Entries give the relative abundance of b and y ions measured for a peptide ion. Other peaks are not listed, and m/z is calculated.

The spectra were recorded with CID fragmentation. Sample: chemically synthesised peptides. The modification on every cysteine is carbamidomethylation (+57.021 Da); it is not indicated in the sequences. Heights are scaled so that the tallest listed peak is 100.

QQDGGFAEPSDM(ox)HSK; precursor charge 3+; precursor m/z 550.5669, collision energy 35
234.145	1	y2
259.623	2	y4 2+
409.179	100	y7 2+
473.700	15	y8 2+
486.194	1	b5
509.219	42	y9 2+
518.239	2	y4
582.753	25	y10 2+
611.264	24	y11 2+
633.263	7	b6
697.288	48	y13 2+
704.300	4	b7
708.778	2	b13 2+
720.298	3	y6
752.294	1	b14 2+
817.351	39	y7
833.342	5	b8
946.393	2	y8

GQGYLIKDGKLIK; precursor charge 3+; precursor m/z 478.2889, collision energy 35
147.113	1	y1
186.087	6	b2
243.109	1	b3
279.702	14	y5 2+
337.216	1	y6 2+
373.281	2	y3
401.263	2	y7 2+
406.172	1	b4
438.235	3	b8 2+
457.805	3	y8 2+
466.745	86	b9 2+
514.347	8	y9 2+
530.793	2	b10 2+
558.397	3	y5
587.335	2	b11 2+
595.879	5	y10 2+
624.390	100	y11 2+
632.340	2	b6
643.877	4	b12 2+
673.424	3	y6
875.462	3	b8

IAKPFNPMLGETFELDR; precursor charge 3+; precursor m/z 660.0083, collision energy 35
290.146	10	y2
313.223	5	b3
340.174	2	y5 2+
384.724	42	b7 2+
390.698	5	y6 2+
403.230	19	y3
410.276	1	b4
450.244	23	b8 2+
455.219	4	y7 2+
483.730	6	y8 2+
506.786	86	b9 2+
532.273	37	y4
535.297	14	b10 2+
540.272	23	y9 2+
557.345	2	b5
599.818	25	b11 2+
605.792	2	y10 2+
650.342	26	b12 2+
654.319	4	y11 2+
671.388	17	b6
679.341	57	y5
711.340	2	y12 2+
723.876	13	b13 2+
780.389	48	y6
784.874	2	y13 2+
788.397	14	b14 2+
833.401	21	y14 2+
844.939	14	b15 2+
897.448	12	y15 2+
899.481	28	b8
902.453	12	b16 2+
909.431	19	y7
932.967	3	y16 2+
966.453	100	y8
1012.565	10	b9
1069.586	4	b10
1079.537	37	y9
1198.629	3	b11

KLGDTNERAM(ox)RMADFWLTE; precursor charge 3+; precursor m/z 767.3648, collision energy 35
249.108	11	y2
362.192	2	y3
414.235	6	b4
515.282	2	b5
548.271	3	y4
566.774	1	b10 2+
584.776	3	y9 2+
629.325	4	b6
644.825	6	b11 2+
658.294	7	y10 2+
693.813	38	y11 2+
695.340	8	y5
710.345	22	b12 2+
745.864	75	b13 2+
758.368	35	b7
771.863	9	y12 2+
803.377	47	b14 2+
836.385	2	y13 2+
876.911	6	b15 2+
893.406	1	y14 2+
914.469	3	b8
943.930	27	y15 2+
969.951	41	b16 2+
985.506	2	b9
1001.443	6	y16 2+
1012.444	24	y8
1026.493	100	b17 2+
1029.954	69	y17 2+
1077.017	11	b18 2+
1086.496	90	y18 2+
1288.643	1	b11
1386.618	2	y11

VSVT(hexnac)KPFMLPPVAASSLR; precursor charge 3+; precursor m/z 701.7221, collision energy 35
375.235	1	y3
400.735	2	y8 2+
449.261	100	y9 2+
462.267	2	y4
505.803	2	y10 2+
533.304	6	y5
571.324	1	y11 2+
604.341	5	y6
644.858	2	y12 2+
652.352	2	b10 2+
693.384	6	y13 2+
718.398	1	b5
757.432	2	y14 2+
785.931	1	b13 2+
800.462	15	y8
897.515	23	y9
908.482	1	b16 2+
909.495	3	y15 2+
959.029	5	y16 2+
1206.644	14	b9

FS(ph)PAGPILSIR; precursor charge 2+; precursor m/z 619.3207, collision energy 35
175.119	5	y1
288.203	8	y2
301.205	1	y5 2+
315.074	43	b2
349.732	7	y6 2+
375.235	41	y3
378.242	6	y7 2+
412.127	3	b3
413.761	6	y8 2+
462.287	83	y9 2+
483.164	78	b4
488.319	38	y4
540.185	15	b5
545.786	30	y10 2+
601.403	100	y5
637.238	3	b6
698.456	41	y6
750.322	9	b7
755.477	66	y7
826.515	16	y8
863.406	4	b8
923.567	66	y9
950.438	4	b9
1063.522	6	b10
1090.566	5	y10

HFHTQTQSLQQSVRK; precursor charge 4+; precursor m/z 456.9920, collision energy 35
175.085	3	b4 3+
211.600	6	b3 2+
245.161	6	y4 2+
249.149	6	y6 3+
262.124	16	b4 2+
285.135	9	b2
303.214	12	y2
309.190	6	y5 2+
323.151	6	b8 3+
326.154	19	b5 2+
358.540	6	y9 3+
360.846	6	b9 3+
373.219	6	y6 2+
376.677	9	b6 2+
392.223	6	y10 3+
402.282	12	y3
403.532	6	b10 3+
422.194	19	b3
429.761	12	y7 2+
434.909	28	y11 3+
440.707	16	b7 2+
446.218	9	b11 3+
468.592	6	y12 3+
473.277	28	y8 2+
475.229	31	b12 3+
484.223	28	b8 2+
489.314	28	y4
508.251	6	b13 3+
514.278	6	y13 3+
523.241	16	b4
537.307	22	y9 2+
540.765	19	b9 2+
560.285	9	b14 3+
563.301	12	y14 3+
587.831	100	y10 2+
604.794	12	b10 2+
617.373	25	y5
651.300	3	b5
651.860	19	y11 2+
702.384	6	y12 2+
745.432	9	y6

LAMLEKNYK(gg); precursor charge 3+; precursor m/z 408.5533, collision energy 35
185.128	23	b2
212.613	2	y2 2+
261.156	11	y1
269.635	1	y3 2+
316.169	7	b3
333.682	3	y4 2+
343.699	3	b6 2+
398.203	7	y5 2+
400.720	5	b7 2+
424.219	6	y2
429.253	3	b4
454.745	33	y6 2+
482.252	3	b8 2+
520.266	100	y7 2+
538.262	4	y3
555.784	49	y8 2+
558.296	2	b5
666.357	3	y4
686.391	2	b6
795.400	7	y5
908.484	1	y6

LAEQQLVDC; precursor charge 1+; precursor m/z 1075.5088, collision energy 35
442.230	2	b4
570.288	15	b5
634.286	9	y5
683.372	33	b6
762.345	5	y6
782.441	100	b7
891.388	15	y7
897.468	67	b8

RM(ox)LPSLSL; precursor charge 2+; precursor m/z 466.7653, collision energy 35
219.134	41	y2
304.144	1	b2
332.218	4	y3
357.702	4	b6 2+
401.218	100	b7 2+
417.228	20	b3
516.303	19	y5
601.313	7	b5
629.387	2	y6
714.397	79	b6
801.429	37	b7

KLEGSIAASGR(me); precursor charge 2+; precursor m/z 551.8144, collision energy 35
189.135	3	y1
242.186	10	b2
246.156	2	y2
333.188	8	y3
366.704	1	y8 2+
371.229	17	b3
404.225	20	y4
428.250	3	b4
429.240	1	b9 2+
431.225	1	y9 2+
475.262	40	y5
487.767	5	y10 2+
515.282	9	b5
588.346	20	y6
628.366	13	b6
675.378	16	y7
699.404	5	b7
732.400	73	y8
770.441	6	b8
857.473	3	b9
861.442	100	y9
914.494	4	b10
974.527	58	y10

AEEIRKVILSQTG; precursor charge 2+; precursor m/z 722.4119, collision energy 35
305.146	5	y3
330.130	6	b3
364.208	2	b6 2+
392.178	7	y4
413.743	5	b7 2+
423.258	2	y8 2+
443.214	8	b4
470.285	15	b8 2+
501.309	3	y9 2+
505.262	13	y5
526.827	12	b9 2+
557.851	29	y10 2+
570.343	6	b10 2+
599.315	23	b5
618.346	18	y6
622.372	30	y11 2+
634.372	51	b11 2+
684.896	30	b12 2+
686.893	20	y12 2+
727.410	8	b6
826.478	49	b7
845.509	8	y8
939.562	80	b8
1001.610	7	y9
1052.646	100	b9
1114.694	5	y10
1139.678	20	b10
1243.737	2	y11
1267.737	2	b11